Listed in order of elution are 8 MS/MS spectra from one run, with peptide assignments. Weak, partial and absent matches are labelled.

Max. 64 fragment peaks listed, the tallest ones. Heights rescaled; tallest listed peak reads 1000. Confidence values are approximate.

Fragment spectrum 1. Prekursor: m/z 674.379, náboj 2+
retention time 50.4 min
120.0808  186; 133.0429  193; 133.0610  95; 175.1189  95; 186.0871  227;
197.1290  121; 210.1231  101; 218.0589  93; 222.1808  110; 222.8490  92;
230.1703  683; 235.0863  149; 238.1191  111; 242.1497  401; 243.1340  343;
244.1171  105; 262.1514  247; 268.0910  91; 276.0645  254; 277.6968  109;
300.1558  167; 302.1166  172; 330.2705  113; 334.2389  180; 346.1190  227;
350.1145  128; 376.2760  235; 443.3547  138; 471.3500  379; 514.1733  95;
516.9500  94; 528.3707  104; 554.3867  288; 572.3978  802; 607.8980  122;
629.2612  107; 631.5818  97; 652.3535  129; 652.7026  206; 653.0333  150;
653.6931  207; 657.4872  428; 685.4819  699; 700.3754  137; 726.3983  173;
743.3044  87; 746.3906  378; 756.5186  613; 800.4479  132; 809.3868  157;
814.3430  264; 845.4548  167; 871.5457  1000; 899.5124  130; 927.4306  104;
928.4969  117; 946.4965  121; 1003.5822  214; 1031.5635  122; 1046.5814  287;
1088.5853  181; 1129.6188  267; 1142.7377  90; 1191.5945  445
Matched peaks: 133.04 is imm. C(cam), 230.17 is intact tag, 242.15 is y2-H2O, 243.13 is y2-NH3, 300.16 is y3-NH3, 330.27 is a1, 346.12 is internal-C[+57.0215]GQ, 443.35 is a2, 471.35 is b2, 554.39 is b3-H2O, 572.40 is b3, 657.49 is a4, 685.48 is b4, 756.52 is b5, 871.55 is b6
Proposed sequence: K[+229.1629]ITIADC[+57.0215]GQI
Certainty: 95%
Calculated mass: 1346.7431 Da
Precursor neutral mass: 1346.743 Da

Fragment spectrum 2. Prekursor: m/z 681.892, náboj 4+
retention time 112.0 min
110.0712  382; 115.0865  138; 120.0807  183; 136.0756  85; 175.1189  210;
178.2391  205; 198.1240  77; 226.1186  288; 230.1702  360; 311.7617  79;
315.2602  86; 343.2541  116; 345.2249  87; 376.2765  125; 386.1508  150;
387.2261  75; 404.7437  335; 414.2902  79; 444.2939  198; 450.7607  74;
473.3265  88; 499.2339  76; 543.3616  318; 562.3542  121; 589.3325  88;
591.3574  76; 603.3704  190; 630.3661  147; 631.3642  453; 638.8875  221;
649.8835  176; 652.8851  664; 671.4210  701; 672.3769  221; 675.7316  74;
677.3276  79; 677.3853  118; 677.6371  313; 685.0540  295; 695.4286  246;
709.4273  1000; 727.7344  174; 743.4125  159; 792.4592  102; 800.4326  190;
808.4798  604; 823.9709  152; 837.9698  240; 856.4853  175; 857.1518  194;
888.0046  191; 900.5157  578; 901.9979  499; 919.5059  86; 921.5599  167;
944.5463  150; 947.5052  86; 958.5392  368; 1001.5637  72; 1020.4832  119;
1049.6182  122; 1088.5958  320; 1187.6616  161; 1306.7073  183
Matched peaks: 110.07 is imm. H, 120.08 is imm. F, 175.12 is y1, 230.17 is intact tag, 345.22 is y3, 386.15 is internal-PC[+57.0215]Q, 404.74 is y7²⁺, 414.29 is b2, 444.29 is y4, 499.23 is internal-LPC[+57.0215]Q, 543.36 is y5, 562.35 is internal-GFK[+229.1629], 652.89 is b8²⁺, 671.42 is y6, 672.38 is b4, 677.39 is p-NH3⁴⁺, 677.64 is p-NH3⁴⁺ M+1, 685.05 is b14³⁺, 709.43 is b9²⁺, 727.73 is b15³⁺, 743.41 is b5, 800.43 is b6, 808.48 is y7, 837.97 is b11²⁺, 902.00 is b12²⁺, 919.51 is a7, 921.56 is y8, 947.51 is b7, 958.54 is b13²⁺, 1049.62 is y9, 1306.71 is y11
Proposed sequence: [+229.1629]-ALEEAGFK[+229.1629]LPC[+57.0215]QLHQVVVAR with an M+1 precursor
Certainty: 98%
Calculated mass: 2722.5358 Da
Precursor neutral mass: 2723.539 Da (M+1 peak)

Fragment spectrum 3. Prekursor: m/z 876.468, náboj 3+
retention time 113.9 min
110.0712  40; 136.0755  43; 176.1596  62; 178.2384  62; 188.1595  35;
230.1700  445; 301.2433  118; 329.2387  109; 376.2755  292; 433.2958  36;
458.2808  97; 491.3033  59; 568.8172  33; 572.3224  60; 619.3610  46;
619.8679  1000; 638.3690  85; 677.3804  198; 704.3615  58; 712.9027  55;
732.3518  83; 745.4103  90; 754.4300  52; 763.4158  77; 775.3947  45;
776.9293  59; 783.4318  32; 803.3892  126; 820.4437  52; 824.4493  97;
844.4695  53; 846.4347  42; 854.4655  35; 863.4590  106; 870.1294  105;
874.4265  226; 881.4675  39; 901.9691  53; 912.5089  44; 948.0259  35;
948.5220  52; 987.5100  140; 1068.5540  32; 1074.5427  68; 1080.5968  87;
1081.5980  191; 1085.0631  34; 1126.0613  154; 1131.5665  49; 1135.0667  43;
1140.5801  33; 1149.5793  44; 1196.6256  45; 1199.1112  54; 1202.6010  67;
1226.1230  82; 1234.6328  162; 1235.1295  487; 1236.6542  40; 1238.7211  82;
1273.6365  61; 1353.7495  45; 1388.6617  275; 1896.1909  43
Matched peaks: 230.17 is intact tag, 301.24 is a1, 329.24 is b1, 376.28 is y1, 458.28 is b2, 491.30 is y2, 572.32 is b3, 619.87 is y6²⁺, 638.37 is y3, 677.38 is y7²⁺, 704.36 is a4, 712.90 is y8²⁺, 732.35 is b4, 775.39 is a5, 776.93 is y10²⁺, 803.39 is b5, 820.44 is y11²⁺, 824.45 is y4, 846.43 is a6, 870.13 is p-H2O³⁺, 874.43 is b6, 901.97 is b14²⁺, 912.51 is y13²⁺, 948.03 is y14²⁺, 948.52 is y14²⁺ M+1, 987.51 is b7, 1068.55 is b16²⁺, 1074.54 is b8, 1085.06 is y16²⁺, 1126.06 is b17²⁺, 1131.57 is b9, 1140.58 is y17-H2O²⁺, 1149.58 is y17²⁺, 1202.60 is b10, 1238.72 is y6, 1273.64 is b11, 1353.75 is y7, 1388.66 is b12
Proposed sequence: [+229.1629]-VENC[+57.0215]AALSGAAN[+0.9840]GK[+229.1629]WFDK[+229.1629] with an M+1 precursor
Certainty: 90%
Calculated mass: 2625.3830 Da
Precursor neutral mass: 2626.382 Da (M+1 peak)

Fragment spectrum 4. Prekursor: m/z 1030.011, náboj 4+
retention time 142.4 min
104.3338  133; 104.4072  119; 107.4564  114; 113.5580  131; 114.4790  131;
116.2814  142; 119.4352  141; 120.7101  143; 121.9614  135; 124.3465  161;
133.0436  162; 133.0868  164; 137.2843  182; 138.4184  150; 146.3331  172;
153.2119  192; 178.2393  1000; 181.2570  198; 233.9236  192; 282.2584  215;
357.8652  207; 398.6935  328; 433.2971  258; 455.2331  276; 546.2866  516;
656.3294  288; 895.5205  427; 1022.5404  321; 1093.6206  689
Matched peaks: 133.04 is imm. C(cam), 398.69 is b5²⁺, 433.30 is y2, 455.23 is b6²⁺, 546.29 is b8-H2O²⁺, 656.33 is b10²⁺, 895.52 is y6, 1022.54 is b7, 1093.62 is y8
Proposed sequence: [+229.1629]-HDQEGLLSMANAGC[+57.0215]NTN[+0.9840]GSQFFITTVPTPHLDGK[+229.1629]
Certainty: 40%
Not ruled out: [+229.1629]-HDQEGLLSMANAGC[+57.0215]N[+0.9840]TNGSQFFITTVPTPHLDGK[+229.1629] [10%]; [+229.1629]-HDQEGLLSMAN[+0.9840]AGC[+57.0215]NTNGSQFFITTVPTPHLDGK[+229.1629] [5%]
Precursor neutral mass: 4116.015 Da

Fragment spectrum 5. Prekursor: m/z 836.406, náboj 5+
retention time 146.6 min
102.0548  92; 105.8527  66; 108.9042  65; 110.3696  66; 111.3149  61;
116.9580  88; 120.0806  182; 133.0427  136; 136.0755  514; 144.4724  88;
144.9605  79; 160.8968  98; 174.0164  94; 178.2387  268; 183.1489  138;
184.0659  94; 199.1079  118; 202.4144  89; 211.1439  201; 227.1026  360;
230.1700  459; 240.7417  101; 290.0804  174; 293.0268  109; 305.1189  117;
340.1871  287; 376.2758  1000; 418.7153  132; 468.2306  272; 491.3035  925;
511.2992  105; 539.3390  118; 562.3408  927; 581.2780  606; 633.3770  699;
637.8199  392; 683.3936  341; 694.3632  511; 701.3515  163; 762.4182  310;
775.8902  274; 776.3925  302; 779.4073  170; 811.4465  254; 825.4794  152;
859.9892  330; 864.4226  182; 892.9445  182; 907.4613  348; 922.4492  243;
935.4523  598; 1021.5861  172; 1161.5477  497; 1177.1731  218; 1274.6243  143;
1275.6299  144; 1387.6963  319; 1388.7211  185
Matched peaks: 102.05 is imm. E, 120.08 is imm. F, 133.04 is imm. C(cam), 136.08 is imm. Y, 199.11 is internal-PE-CO, 227.10 is internal-PE, 230.17 is intact tag, 290.08 is internal-EC[+57.0215], 340.19 is internal-PEL, 376.28 is y1, 468.23 is b7²⁺, 491.30 is y2, 562.34 is y3, 581.28 is b9²⁺, 633.38 is y4, 637.82 is b10²⁺, 694.36 is b11²⁺, 701.35 is b5, 762.42 is y5, 775.89 is b12²⁺, 776.39 is b12²⁺ M+1, 864.42 is b6, 892.94 is b14²⁺, 907.46 is a7, 922.45 is y6, 935.45 is b7, 1161.55 is b9, 1274.62 is b10, 1275.63 is b10 M+1
Proposed sequence: RHPYFYAPELLYYAEEYK[+229.1629]GVFTEC[+57.0215]C[+57.0215]EAADK[+229.1629]
Certainty: 90%
Calculated mass: 4177.0007 Da
Precursor neutral mass: 4176.994 Da

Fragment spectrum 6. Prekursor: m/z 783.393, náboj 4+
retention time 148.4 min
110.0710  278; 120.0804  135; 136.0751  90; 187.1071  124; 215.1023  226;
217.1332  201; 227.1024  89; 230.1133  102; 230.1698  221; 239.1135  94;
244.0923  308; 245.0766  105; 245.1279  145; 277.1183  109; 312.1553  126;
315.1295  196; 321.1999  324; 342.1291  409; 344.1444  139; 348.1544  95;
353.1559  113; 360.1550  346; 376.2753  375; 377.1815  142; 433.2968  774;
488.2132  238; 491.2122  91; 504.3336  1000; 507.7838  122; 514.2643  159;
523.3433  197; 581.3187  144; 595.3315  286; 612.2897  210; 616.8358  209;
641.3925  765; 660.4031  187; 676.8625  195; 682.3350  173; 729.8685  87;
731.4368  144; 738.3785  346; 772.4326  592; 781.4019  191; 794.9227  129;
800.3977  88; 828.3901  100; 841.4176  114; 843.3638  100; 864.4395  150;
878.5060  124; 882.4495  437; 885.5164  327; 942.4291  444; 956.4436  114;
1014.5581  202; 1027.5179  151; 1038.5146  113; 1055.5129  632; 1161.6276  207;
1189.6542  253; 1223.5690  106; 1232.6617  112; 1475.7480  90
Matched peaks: 110.07 is imm. H, 120.08 is imm. F, 187.11 is a2, 215.10 is b2, 217.13 is internal-PF-CO, 230.17 is intact tag, 239.11 is internal-TH, 244.09 is internal-DQ, 245.08 is internal-DE, 245.13 is internal-PF, 277.12 is internal-EF, 315.13 is internal-NEA, 321.20 is y4²⁺, 344.14 is b3, 348.15 is internal-EAF, 353.16 is internal-THN, 360.16 is internal-PFD, 376.28 is y1, 433.30 is y2, 488.21 is internal-PFDQ, 491.21 is b4, 504.33 is y3, 507.78 is y7²⁺, 581.32 is y8²⁺, 616.84 is y9²⁺, 641.39 is y4, 729.87 is y11-NH3²⁺, 738.38 is y11²⁺, 772.43 is y5, 794.92 is y12²⁺, 800.40 is a7, 828.39 is b7, 885.52 is y6, 942.43 is b8, 1014.56 is y7, 1027.52 is a9, 1038.51 is y16²⁺, 1055.51 is b9, 1161.63 is y8, 1232.66 is y9, 1475.75 is y11
Proposed sequence: VDEFVTHNLPFDQINEAFELMHAGK[+229.1629]
Certainty: 99%
Calculated mass: 3129.5433 Da
Precursor neutral mass: 3129.543 Da

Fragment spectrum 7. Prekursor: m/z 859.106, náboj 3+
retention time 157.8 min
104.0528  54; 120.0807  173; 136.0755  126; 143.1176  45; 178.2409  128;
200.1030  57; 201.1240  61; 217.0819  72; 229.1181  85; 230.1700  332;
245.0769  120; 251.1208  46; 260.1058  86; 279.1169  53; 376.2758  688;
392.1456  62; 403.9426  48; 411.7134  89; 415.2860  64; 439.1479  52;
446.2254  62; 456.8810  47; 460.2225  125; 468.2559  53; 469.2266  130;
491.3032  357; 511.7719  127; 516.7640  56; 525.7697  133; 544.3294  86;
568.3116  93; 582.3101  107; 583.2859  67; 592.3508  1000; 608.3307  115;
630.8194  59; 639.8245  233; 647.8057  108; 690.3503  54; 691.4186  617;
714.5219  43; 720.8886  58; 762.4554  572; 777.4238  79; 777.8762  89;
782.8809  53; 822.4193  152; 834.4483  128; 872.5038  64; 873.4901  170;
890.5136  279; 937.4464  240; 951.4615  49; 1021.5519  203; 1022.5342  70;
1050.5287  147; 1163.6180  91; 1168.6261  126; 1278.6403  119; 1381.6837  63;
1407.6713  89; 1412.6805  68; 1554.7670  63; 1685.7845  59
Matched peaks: 104.05 is imm. M, 120.08 is imm. F, 136.08 is imm. Y, 200.10 is internal-QA, 201.12 is internal-VT, 217.08 is internal-TD, 229.12 is internal-DL, 230.17 is intact tag, 245.08 is internal-DE, 251.12 is internal-FM-CO, 260.11 is internal-MQ, 279.12 is internal-FM, 376.28 is y1, 392.15 is internal-DEF, 411.71 is b5²⁺, 415.29 is b2, 460.22 is b6-H2O²⁺, 469.23 is b6²⁺, 491.30 is y2, 516.76 is b7-H2O²⁺, 525.77 is b7²⁺, 544.33 is b3, 582.31 is b8²⁺, 592.35 is y3, 630.82 is b9-H2O²⁺, 639.82 is b9²⁺, 691.42 is y4, 762.46 is y5, 777.88 is b11²⁺, 822.42 is b5, 872.50 is y6-H2O, 873.49 is y6-NH3, 890.51 is y6, 937.45 is b6, 1021.55 is y7, 1022.53 is a7, 1050.53 is b7, 1163.62 is b8, 1168.63 is y8, 1278.64 is b9, 1407.67 is b10, 1412.68 is y10, 1685.78 is b12
Proposed sequence: GK[+229.1629]EYDDLLDEFMQAVTDK[+229.1629]
Certainty: 98%
Calculated mass: 2574.2929 Da
Precursor neutral mass: 2574.296 Da

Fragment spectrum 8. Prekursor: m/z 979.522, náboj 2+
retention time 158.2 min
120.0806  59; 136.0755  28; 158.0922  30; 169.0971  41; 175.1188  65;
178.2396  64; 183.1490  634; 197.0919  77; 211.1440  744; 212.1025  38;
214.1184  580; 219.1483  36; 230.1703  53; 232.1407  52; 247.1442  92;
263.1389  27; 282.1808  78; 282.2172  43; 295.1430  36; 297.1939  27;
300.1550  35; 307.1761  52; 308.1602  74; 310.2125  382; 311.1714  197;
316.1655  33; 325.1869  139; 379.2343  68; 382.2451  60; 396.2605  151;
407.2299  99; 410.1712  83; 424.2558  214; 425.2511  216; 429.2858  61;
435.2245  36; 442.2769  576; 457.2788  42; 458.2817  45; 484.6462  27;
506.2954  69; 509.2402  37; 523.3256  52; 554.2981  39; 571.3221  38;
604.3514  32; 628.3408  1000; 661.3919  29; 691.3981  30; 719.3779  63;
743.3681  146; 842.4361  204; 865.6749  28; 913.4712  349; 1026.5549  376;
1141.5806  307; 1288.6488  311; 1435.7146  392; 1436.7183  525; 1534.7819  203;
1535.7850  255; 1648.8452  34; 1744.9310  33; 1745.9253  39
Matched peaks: 120.08 is imm. F, 158.09 is y1-NH3, 175.12 is y1, 183.15 is internal-PI-CO, 197.09 is b2-NH3, 211.14 is internal-PI, 212.10 is internal-NP, 214.12 is b2, 219.15 is internal-VF-CO, 232.14 is y2, 247.14 is internal-VF, 295.14 is internal-FF, 300.16 is internal-DIA, 310.21 is internal-PIV, 311.17 is b3, 325.19 is internal-NPI, 396.26 is a4, 407.23 is b4-NH3, 410.17 is internal-FFD, 424.26 is b4, 425.25 is y4-NH3, 442.28 is y4, 457.28 is internal-PIVF, 506.30 is b5-NH3, 509.24 is internal-VFFD, 523.33 is b5, 554.30 is y5-NH3, 571.32 is y5, 604.35 is internal-PIVFF, 628.34 is y6, 719.38 is internal-PIVFFD, 743.37 is y7, 842.44 is y8, 913.47 is y9, 1026.55 is y10, 1141.58 is y11, 1288.65 is y12, 1435.71 is y13, 1436.72 is y13 M+1, 1534.78 is y14, 1535.79 is y14 M+1, 1744.93 is y16, 1745.93 is y16 M+1
Proposed sequence: VNPIVFFDIAVDGEPLGR
Certainty: 99%
Calculated mass: 1957.0309 Da
Precursor neutral mass: 1957.029 Da

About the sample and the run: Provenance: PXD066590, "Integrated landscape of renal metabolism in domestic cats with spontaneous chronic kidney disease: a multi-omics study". Sample species: Felis catus. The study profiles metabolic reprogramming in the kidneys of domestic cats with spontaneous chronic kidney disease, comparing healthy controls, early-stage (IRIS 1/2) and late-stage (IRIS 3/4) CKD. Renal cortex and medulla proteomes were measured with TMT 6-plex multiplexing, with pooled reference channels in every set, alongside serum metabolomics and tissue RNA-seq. Recorded for this sample: material: kidney medulla. Protease used: trypsin. Mass spectrometer used: Orbitrap Fusion Lumos.